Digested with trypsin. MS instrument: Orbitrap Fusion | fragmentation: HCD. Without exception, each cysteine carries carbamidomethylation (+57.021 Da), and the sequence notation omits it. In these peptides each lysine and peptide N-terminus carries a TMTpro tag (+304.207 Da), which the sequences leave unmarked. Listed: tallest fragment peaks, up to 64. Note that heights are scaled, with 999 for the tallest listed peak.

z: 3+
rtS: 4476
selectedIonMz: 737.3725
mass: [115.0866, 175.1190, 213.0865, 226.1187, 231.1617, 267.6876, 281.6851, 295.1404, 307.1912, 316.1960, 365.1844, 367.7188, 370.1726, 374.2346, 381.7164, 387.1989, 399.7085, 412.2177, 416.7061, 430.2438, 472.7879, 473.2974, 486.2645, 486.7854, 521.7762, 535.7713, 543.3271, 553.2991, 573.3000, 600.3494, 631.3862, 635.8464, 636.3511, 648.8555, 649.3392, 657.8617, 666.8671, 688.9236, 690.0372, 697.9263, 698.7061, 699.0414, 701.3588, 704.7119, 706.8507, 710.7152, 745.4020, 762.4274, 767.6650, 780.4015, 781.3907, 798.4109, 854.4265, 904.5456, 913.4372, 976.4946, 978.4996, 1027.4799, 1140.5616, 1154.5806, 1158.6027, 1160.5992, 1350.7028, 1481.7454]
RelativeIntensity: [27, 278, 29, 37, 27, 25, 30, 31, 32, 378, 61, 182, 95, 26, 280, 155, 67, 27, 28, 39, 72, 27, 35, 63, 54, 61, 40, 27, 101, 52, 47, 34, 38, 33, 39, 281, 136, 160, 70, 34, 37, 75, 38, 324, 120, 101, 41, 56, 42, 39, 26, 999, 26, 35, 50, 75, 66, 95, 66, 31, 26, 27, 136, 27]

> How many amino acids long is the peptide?
Number of residues: 16.

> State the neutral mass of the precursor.
Mass (neutral) 2209.096 Da, computed as (m/z − 1.00728) × 3.

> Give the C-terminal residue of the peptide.
Residue: arginine (R).

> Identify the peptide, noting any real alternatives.
RTS[+79.9663]MPLLNDPQSVPDR (95%)

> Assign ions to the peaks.
* 175.1190 = y1
* 213.0865 = internal-DP
* 226.1187 = internal-PQ
* 231.1617 = b1(2+)
* 281.6851 = b2(2+)
* 316.1960 = b3-H3PO4(2+)
* 365.1844 = b3(2+)
* 370.1726 = y3-NH3
* 381.7164 = b4-H3PO4(2+)
* 387.1989 = y3
* 399.7085 = y7(2+)
* 412.2177 = internal-PQSV
* 430.2438 = b5-H3PO4(2+)
* 486.2645 = y4
* 486.7854 = b6-H3PO4(2+)
* 535.7713 = b6(2+)
* 543.3271 = b7-H3PO4(2+)
* 553.2991 = internal-PLLND
* 573.3000 = y5
* 600.3494 = b8-H3PO4(2+)
* 631.3862 = b3-H3PO4
* 649.3392 = b8(2+)
* 657.8617 = b9-H3PO4(2+)
* 701.3588 = y6
* 704.7119 = precursor-H3PO4(3+)
* 706.8507 = b9(2+)
* 762.4274 = b4-H3PO4
* 780.4015 = y7-H2O
* 781.3907 = y7-NH3
* 798.4109 = y7
* 913.4372 = y8
* 1027.4799 = y9
* 1140.5616 = y10
* 1350.7028 = y12
* 1481.7454 = y13

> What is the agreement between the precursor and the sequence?
The error is +3.1 ppm relative to the theoretical m/z of 737.3702.

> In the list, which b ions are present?
b1, b2, b3, b6, b8 and b9.